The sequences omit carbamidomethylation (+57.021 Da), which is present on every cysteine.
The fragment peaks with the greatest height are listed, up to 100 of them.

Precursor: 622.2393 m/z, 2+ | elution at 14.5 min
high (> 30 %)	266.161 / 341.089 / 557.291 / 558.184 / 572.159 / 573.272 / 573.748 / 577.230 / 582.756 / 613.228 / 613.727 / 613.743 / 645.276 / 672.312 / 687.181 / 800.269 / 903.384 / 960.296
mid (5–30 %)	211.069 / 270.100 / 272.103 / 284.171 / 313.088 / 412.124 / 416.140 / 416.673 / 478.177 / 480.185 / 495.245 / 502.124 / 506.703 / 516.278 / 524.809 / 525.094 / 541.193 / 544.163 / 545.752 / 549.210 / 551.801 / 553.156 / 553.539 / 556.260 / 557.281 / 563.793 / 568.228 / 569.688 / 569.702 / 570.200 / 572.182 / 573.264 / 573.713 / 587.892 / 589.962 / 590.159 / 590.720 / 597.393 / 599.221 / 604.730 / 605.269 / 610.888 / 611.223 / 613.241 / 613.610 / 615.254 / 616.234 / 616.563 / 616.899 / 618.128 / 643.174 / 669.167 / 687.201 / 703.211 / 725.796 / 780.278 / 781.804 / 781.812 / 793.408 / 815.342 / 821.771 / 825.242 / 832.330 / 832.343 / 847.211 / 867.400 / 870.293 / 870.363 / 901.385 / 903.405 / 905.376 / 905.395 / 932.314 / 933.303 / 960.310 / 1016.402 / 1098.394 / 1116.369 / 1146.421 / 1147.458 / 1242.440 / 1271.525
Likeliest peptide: PY[Phospho]ACDICHK - 99%
PTMs: phosphorylation on Y2
Calculated mass: 1242.4563 Da
Explained intensity: 34%
Cleavages seen: 7 of 8
Protein match: Zinc finger and BTB domain-containing protein 21 (ZBTB21, Q9ULJ3)
Position in protein: 574-582
Species: Homo sapiens
Annotation: y7 = 903.384; b5 = 687.181; b6 = 800.269; prec-NH3++ = 613.727; prec-H2O++ = 613.228; y5 = 672.312; b7 = 960.296; b2 = 341.089; y4 = 557.291; y2-H2O = 266.161; b4 = 572.159; y2 = 284.171; a4 = 544.163; y8++ = 573.713; b3 = 412.124; y8 = 1146.421; b5-H2O = 669.167; y6++ = 416.673; y6 = 832.343

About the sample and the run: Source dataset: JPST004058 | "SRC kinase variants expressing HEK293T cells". The biological material was derived from Homo sapiens. The sample: strain: HEK293T; material: cell lysate; extract: TiO2 phosphopeptide enrichment. Peptides were generated by digestion with trypsin.